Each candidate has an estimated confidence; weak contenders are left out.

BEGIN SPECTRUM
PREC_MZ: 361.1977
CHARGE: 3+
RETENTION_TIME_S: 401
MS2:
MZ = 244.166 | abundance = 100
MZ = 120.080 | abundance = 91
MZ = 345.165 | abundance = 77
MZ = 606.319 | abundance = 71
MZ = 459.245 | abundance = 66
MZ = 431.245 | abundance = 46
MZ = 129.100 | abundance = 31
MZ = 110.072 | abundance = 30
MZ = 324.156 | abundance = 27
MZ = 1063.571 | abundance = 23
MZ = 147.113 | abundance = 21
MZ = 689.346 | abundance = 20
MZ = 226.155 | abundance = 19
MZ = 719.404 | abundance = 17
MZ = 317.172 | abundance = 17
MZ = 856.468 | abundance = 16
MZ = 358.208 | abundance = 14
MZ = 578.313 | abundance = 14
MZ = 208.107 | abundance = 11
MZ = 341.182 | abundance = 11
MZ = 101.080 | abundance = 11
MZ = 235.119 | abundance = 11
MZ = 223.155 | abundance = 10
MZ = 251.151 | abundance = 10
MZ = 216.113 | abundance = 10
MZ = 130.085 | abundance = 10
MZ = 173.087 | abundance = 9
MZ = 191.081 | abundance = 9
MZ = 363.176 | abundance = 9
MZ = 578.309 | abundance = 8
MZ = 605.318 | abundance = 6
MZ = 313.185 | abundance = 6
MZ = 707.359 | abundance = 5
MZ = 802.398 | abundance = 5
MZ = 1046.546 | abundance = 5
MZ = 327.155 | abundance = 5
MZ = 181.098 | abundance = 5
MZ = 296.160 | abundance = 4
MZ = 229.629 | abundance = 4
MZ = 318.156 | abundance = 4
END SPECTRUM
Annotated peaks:
ion	m/z
imm(H)	110.07
imm(F)	120.08
y1-NH3	130.09
y1	147.11
b3-H2O^2	173.09
b2-H2O	208.11
internal-HI-CO	223.16
y2-H2O	226.16
b4-H2O^2	229.63
internal-PH	235.12
y2	244.17
internal-HI	251.15
y3-NH3	341.18
b3-H2O	345.17
y3	358.21
b3	363.18
b5-H2O	605.32
y5	606.32
b6-NH3	707.36
y6	719.40
y7	856.47
Interpretation: QPHIFTNPK
Posterior probability: 0.99
Mods: none; Molecular formula: C50H76N14O13; Monoisotopic mass: 1080.5716 Da; Precursor error: -0.3 ppm; Explained intensity: 64%; Neutral mass: 1080.571 Da

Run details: Enzyme used for proteolysis: trypsin.